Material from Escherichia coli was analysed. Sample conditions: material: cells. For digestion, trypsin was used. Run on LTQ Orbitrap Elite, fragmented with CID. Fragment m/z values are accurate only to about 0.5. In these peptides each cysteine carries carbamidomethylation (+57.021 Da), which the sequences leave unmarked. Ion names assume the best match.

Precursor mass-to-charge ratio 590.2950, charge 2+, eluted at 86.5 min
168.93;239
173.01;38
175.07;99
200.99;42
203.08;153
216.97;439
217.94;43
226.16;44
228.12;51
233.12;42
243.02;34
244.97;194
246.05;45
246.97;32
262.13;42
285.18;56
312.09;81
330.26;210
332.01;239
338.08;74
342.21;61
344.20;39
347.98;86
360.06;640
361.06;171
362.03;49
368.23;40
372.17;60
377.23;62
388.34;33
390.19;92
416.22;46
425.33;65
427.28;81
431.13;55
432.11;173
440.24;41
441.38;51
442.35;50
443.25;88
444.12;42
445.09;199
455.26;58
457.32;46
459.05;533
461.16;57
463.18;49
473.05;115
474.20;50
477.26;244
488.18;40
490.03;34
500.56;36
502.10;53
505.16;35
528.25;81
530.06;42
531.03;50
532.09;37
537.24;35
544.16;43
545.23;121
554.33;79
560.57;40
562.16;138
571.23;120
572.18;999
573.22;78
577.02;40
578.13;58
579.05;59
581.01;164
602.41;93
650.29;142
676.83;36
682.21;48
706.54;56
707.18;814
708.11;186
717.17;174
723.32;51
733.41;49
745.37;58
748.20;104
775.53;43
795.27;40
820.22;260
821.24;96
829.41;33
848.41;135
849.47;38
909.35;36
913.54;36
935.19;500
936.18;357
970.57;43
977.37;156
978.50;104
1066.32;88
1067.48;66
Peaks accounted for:
175.07 → a2+
203.08 → b2+
243.02 → y2-NH3+
332.01 → b3+
432.11 → y4+
445.09 → b4-H2O+
463.18 → b4+
528.25 → y5-NH3+
545.23 → y5+
578.13 → b5+
581.01 → precursor-H2O++
602.41 → y6+
717.17 → y7+
748.20 → b7+
848.41 → y8+
849.47 → y8+ iso1
977.37 → y9+
978.50 → y9+ iso1
Top candidate: MAEMDGIATLK (good, 90%)
Modified residues: none | Elemental formula: C49H86N12O17S2 | Theoretical neutral mass: 1178.5675 Da | Intensity explained: 18% | Backbone bonds with an ion: 6 of 10 | Protein's organism: Escherichia coli | Measured neutral mass: 1178.575 Da | Order taken from the database: M1-A2, A8-K11